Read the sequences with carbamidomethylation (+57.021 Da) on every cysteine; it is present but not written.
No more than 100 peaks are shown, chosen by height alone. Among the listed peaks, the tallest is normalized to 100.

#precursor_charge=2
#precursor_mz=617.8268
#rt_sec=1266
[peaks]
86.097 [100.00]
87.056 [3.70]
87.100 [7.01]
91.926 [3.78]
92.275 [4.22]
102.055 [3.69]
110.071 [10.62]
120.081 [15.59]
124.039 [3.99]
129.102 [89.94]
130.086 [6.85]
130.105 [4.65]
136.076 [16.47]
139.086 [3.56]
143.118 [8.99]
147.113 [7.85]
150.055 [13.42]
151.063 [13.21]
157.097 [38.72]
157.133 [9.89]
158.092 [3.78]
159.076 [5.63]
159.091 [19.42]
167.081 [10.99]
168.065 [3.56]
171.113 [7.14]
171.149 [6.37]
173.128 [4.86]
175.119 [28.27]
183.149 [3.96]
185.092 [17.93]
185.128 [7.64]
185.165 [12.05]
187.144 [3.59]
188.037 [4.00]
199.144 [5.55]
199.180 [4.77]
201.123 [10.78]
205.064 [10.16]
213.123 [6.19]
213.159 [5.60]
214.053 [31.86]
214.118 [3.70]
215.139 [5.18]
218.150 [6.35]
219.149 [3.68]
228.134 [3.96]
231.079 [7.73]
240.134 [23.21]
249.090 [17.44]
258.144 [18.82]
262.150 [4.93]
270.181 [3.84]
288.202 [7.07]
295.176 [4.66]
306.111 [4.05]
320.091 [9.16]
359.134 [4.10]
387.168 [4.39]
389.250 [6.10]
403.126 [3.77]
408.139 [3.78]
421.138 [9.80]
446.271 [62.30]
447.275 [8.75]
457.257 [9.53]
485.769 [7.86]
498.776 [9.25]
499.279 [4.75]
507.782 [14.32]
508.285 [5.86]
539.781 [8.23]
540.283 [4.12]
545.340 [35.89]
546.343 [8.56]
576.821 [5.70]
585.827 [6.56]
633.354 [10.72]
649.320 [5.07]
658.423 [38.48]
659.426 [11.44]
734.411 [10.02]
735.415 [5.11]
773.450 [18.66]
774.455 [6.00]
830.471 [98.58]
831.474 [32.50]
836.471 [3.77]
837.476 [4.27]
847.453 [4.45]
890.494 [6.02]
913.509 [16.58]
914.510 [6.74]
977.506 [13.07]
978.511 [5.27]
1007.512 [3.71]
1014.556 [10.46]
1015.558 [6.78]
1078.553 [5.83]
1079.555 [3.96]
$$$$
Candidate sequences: {"GVTM(ox)GDLVGTLR": 0.99}
Calculated mass: 1233.6387 Da
Share of listed intensity explained: 70%
From protein: Phenylalanine--tRNA ligase alpha subunit (pheS, A3DBX6)
Organism: Acetivibrio thermocellus
Neutral mass: 1233.639 Da
Residues whose order the peaks leave open: G1-V2
Fragment ions: 175.12 y1 | 288.20 y2 | 389.25 y3 | 446.27 y4 | 545.34 y5 | 658.42 y6 | 773.45 y7 | 830.47 y8 | 977.51 y9 | 1078.55 y10 | 539.78 y10++ | 157.10 b2 | 258.14 b3 | 158.09 y1-NH3 | 913.51 y9-CH4SO | 1014.56 y10-CH4SO | 507.78 y10-CH4SO++ | 139.09 b2-H2O | 240.13 b3-H2O | 387.17 b4-H2O | 129.10 a2 | 585.83 precursor-CH4SO++ | 159.08 int. GT | 173.13 int. VT-CO | 185.17 int. LV-CO | 187.14 int. TL-CO | 201.12 int. VT | 205.06 int. M(ox)G | 213.16 int. LV | 215.14 int. TL | 231.08 int. TM(ox)-H2O | 249.09 int. TM(ox) | 270.18 int. LVG | 306.11 int. TM(ox)G | 320.09 int. M(ox)GD | 421.14 int. TM(ox)GD | 86.10 imm. L/I | 87.10 imm. L/I iso1 | 130.11 a2 iso1 | 447.28 y4 iso1 | 508.29 y10-CH4SO++ iso1 | 540.28 y10++ iso1 | 546.34 y5 iso1 | 659.43 y6 iso1 | 774.46 y7 iso1 | 831.47 y8 iso1 | 914.51 y9-CH4SO iso1 | 978.51 y9 iso1 | 1015.56 y10-CH4SO iso1 | 1079.56 y10 iso1

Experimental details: Conditions of this sample: organism: SEM1b microbial consortium (Ruminiclostridium thermocellum, Coprothermobacter proteolyticus, Methanothermobacter thermautotrophicus and others); material: cells from culture; medium: spruce cellulose medium; time: 13 h. Digestion enzyme: trypsin. Run on Q Exactive, fragmented with HCD.